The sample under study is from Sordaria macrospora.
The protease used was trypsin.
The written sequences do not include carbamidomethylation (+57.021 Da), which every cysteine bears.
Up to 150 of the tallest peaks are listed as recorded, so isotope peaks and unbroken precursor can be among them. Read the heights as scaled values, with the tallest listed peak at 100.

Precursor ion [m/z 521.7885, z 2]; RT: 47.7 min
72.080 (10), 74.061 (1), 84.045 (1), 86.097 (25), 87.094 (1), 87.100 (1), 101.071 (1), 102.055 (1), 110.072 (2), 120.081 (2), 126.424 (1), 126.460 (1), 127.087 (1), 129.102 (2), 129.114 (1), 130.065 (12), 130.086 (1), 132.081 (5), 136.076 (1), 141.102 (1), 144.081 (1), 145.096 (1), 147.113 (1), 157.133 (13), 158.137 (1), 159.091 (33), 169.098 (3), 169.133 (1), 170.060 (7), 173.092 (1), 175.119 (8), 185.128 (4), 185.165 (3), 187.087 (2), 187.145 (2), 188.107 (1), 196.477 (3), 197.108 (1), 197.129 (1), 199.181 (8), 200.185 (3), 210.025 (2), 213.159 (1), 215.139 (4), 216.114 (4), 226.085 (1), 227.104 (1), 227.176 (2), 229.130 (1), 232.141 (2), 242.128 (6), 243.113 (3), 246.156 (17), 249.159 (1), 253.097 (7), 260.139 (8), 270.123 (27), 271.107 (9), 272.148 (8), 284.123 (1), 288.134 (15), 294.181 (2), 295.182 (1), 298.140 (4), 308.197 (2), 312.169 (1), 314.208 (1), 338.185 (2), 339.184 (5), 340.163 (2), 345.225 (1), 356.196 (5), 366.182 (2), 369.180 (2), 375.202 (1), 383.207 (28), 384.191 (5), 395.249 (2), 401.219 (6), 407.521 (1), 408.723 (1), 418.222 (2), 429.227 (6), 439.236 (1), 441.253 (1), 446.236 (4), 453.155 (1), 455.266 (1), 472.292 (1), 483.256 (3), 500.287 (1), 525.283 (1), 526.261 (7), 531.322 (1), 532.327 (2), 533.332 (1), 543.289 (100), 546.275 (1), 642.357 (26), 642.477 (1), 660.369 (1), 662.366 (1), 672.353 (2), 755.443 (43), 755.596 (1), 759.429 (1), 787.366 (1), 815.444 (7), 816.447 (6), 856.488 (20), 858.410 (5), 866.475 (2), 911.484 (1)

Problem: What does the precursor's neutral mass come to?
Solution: Taking the proton mass 1.00728 off the m/z and then multiplying by 2 gives 1041.562 Da.

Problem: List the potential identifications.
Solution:
- WTLVPAEAR (prob. 99%)

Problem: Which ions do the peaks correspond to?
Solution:
y1: 175.119
y2: 246.156
y3: 375.202
y4: 446.236
y5: 543.289
y5++: 272.148
y6: 642.357
y7: 755.443
y8: 856.488
b2: 288.134
b3: 401.219
b4: 500.287
y2-NH3: 229.130
y5-H2O: 525.283
y5-NH3: 526.261
b2-H2O: 270.123
b3-H2O: 383.207
a2: 260.139
a4: 472.292
internal PA-CO: 141.102
internal PA: 169.098
internal VP-CO: 169.133
internal LV-CO: 185.165
internal TL-CO: 187.145
internal VP: 197.129
internal LV: 213.159
internal TL: 215.139
internal PAE: 298.140
internal TLV: 314.208
internal PAEA: 369.180
imm(V): 72.080
imm(T): 74.061
imm(E-H2O): 84.045
imm(L/I): 86.097
imm(E): 102.055
imm(R): 129.114
imm(W): 159.091
imm(L/I) M+1: 87.100

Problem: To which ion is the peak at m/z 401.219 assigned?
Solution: At m/z 401.219: b3, corresponding to the first 3 residues (WTL), charge 1+.

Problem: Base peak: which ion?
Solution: m/z 543.289 is identified as y5, representing the last 5 residues (PAEAR), charge 1+.